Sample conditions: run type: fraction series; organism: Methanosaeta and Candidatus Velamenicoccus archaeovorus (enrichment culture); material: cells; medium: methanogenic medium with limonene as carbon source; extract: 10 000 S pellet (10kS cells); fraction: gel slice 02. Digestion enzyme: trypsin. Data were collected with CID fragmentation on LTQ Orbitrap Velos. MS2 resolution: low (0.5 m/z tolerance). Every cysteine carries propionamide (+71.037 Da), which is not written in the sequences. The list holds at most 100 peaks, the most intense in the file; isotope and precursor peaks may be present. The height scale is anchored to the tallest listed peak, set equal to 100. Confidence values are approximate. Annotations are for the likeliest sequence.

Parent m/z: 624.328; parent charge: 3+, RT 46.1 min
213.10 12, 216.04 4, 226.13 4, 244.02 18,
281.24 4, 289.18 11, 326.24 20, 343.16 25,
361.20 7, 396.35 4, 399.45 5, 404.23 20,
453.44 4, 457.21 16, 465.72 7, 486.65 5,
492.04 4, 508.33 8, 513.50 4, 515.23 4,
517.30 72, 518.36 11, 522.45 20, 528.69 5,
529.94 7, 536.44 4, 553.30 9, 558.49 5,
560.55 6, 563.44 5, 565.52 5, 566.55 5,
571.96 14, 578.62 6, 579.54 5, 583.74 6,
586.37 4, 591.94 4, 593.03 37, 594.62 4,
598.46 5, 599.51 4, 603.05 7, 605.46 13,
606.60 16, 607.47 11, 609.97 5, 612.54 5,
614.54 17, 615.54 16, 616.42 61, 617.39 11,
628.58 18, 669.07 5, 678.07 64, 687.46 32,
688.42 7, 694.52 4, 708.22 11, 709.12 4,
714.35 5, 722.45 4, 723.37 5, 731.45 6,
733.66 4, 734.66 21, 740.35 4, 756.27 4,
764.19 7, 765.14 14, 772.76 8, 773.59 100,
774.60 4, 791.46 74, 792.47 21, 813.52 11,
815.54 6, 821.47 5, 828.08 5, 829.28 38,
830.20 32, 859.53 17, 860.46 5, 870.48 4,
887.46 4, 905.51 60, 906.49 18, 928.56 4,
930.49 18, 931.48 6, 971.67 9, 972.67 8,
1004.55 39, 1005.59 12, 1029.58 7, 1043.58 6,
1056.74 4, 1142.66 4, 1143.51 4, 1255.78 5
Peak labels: [(773.59, "y14^2+"), (517.30, "y4"), (678.07, "b13^2+"), (616.42, "y5"), (593.03, "b11^2+"), (687.46, "y6"), (734.66, "b14^2+"), (404.23, "y3"), (326.24, "b3"), (628.58, "b12^2+"), (213.10, "b2"), (518.36, "y4 isotope"), (617.39, "y5 isotope"), (289.18, "y2"), (813.52, "b8"), (529.94, "y9^2+"), (688.42, "y6 isotope"), (815.54, "y7"), (1255.78, "b12"), (714.35, "b7"), (928.56, "b9")]
What it could be:
- IVLPGM[Oxidation]SVDQQAVIDNR: secure, 98%
Intensity explained: 40%
Backbone bonds with an ion: 11 of 16
Precursor neutral mass: 1869.962 Da
Stretches of unproven order: I1-V2, P4-S7, N16-R17